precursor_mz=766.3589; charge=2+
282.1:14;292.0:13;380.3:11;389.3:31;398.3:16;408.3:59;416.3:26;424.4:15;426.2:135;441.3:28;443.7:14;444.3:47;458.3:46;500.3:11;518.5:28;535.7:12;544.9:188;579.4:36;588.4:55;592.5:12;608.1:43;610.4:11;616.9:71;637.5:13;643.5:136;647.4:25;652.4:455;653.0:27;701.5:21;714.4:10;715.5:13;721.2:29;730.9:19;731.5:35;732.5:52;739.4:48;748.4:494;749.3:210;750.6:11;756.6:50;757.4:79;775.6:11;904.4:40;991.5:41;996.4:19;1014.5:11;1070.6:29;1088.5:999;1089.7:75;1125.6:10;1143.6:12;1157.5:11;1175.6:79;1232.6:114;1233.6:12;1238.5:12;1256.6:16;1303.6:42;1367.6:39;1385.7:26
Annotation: y3 at 389.3, y4 at 518.5, y5 at 647.4, y7 at 904.4, y8 at 991.5, y9 at 1088.5, y9 2+ at 544.9, y10 at 1175.6, y10 2+ at 588.4, y11 at 1232.6, y11 2+ at 616.9, y12 at 1303.6, y12 2+ at 652.4, b5 at 444.3, b10 at 1014.5, b12 at 1256.6, y9-H2O at 1070.6, y10-H2O 2+ at 579.4, y12-H2O 2+ at 643.5, b5-H2O at 426.2, b8-H2O at 739.4, b10-H2O at 996.4, b11-H2O at 1125.6, b13-H2O at 1367.6, a5 at 416.3, y9 isotope at 1089.7, y11 isotope at 1233.6
Best hit: EVAGSPSEQEELEK
How sure: 99%
Mods: none
Formula: C63H102N16O28
Precursor error: -1.1 ppm
Cleavages seen: 10 of 13
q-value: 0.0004
Protein: Malate dehydrogenase (mdh_2, A0A0P0F9V9)
Location: 288-301
Protein's organism: Bacteroides thetaiotaomicron
Measured neutral mass: 1530.703 Da

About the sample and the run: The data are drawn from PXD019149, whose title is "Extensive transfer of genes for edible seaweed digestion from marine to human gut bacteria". The sample was prepared from Bacteroides thetaiotaomicron. Conditions of this sample: strain: 3731. The protease used was trypsin. The mass spectrometer used was LTQ Orbitrap Classic, with CID as the fragmentation method. Fragment tolerance: 0.5 m/z.